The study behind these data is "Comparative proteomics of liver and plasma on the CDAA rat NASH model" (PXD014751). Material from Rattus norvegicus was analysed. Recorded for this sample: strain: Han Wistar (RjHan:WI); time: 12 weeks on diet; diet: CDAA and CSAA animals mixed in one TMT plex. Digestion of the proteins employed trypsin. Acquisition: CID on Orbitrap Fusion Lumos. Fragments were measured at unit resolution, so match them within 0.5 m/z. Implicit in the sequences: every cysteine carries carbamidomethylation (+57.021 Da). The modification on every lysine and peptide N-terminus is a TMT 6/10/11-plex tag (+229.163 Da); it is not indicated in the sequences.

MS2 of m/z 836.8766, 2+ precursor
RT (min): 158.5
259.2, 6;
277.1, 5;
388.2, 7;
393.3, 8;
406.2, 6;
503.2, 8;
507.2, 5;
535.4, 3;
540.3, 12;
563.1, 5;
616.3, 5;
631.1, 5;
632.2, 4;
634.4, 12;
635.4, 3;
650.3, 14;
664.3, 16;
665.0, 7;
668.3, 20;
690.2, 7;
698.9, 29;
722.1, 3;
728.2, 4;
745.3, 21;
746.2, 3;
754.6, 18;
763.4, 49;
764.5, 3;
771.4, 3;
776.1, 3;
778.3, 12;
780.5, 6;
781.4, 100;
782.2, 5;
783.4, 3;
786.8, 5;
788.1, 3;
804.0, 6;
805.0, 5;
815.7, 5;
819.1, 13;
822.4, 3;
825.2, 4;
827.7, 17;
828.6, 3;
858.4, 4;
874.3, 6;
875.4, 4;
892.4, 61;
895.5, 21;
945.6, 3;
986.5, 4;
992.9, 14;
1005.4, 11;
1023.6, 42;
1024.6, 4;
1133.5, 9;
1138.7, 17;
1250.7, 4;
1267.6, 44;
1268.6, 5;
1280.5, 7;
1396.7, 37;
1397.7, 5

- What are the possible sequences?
  YFQINQDEEEE - 99%

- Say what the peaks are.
  259.2: y2-H2O | 277.1: y2 | 388.2: y3-H2O | 393.3: b1 | 406.2: y3 | 535.4: y4 | 540.3: b2 | 650.3: y5 | 668.3: b3 | 763.4: b4-H2O | 778.3: y6 | 781.4: b4 | 827.7: parent-H2O++ | 874.3: y7-H2O | 892.4: y7 | 895.5: b5 | 1005.4: y8 | 1023.6: b6 | 1024.6: b6 isotope | 1133.5: y9 | 1138.7: b7 | 1250.7: b8-NH3 | 1267.6: b8 | 1268.6: b8 isotope | 1280.5: y10 | 1396.7: b9 | 1397.7: b9 isotope

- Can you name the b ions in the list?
  b1, b2, b3, b4, b5, b6, b7, b8 and b9.

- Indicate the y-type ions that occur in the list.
  y2, y3, y4, y5, y6, y7, y8, y9 and y10.